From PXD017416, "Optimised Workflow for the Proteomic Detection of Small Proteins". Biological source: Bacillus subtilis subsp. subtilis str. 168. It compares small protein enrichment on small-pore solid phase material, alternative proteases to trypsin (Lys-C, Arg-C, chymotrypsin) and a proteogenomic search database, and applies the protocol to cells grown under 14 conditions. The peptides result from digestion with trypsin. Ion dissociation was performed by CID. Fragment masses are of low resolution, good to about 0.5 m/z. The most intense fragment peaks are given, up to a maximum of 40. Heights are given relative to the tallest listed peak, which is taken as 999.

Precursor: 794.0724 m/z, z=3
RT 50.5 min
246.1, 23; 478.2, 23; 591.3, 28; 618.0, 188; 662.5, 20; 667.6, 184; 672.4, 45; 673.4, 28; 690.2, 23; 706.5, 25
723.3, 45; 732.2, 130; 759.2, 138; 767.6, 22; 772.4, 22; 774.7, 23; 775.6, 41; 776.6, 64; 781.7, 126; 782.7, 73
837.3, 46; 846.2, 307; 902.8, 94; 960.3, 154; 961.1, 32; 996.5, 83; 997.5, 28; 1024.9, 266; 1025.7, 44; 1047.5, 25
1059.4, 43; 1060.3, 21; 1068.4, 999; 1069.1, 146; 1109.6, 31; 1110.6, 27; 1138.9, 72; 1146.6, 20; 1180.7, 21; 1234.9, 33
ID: NMSEDIEVEVPIHLTGEAIGVK (confidence 99%)
Modified residues: none | Calculated monoisotopic mass: 2379.1992 Da | Backbone bonds with an ion: 8 of 21 | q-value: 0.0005 | Organism: Bacillus subtilis | Peptide ends: one end was not made by the enzyme
Assigned peaks: 618.0 y12 2+; 667.6 y13 2+; 672.4 b6-H2O; 732.2 y14 2+; 774.7 y8; 781.7 y15 2+; 846.2 y16 2+; 902.8 y17 2+; 960.3 y18 2+; 1024.9 y10 or y19 2+; 1047.5 b9; 1068.4 y20 2+ or b20 2+; 1146.6 b10; 1234.9 y12